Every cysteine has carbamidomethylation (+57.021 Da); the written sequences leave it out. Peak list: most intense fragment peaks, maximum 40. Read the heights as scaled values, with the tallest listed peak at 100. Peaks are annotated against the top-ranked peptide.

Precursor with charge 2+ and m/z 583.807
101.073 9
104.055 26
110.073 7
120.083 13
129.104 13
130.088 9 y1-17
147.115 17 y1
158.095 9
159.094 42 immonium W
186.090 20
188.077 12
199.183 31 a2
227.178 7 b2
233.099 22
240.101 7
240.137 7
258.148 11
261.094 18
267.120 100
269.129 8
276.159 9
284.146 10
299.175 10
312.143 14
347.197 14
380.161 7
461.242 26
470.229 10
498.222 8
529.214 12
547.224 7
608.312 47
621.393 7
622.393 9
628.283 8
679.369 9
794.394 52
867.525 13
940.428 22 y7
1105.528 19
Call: LIDWNQYSK (fairly high, 90%)
PTMs: none; Formula: C54H79N13O16; Bond coverage: 2 of 8; Precursor neutral mass: 1165.599 Da

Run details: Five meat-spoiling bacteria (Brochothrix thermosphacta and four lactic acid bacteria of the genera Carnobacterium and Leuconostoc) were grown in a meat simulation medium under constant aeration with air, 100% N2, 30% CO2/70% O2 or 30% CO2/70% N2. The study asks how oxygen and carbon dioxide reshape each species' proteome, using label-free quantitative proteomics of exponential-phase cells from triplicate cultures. Sample conditions: material: bacterial cells; medium: meat simulation medium; time: exponential growth phase. Peptides were produced with trypsin as the protease. Fragment spectra were generated by HCD and measured on Q Exactive HF-X.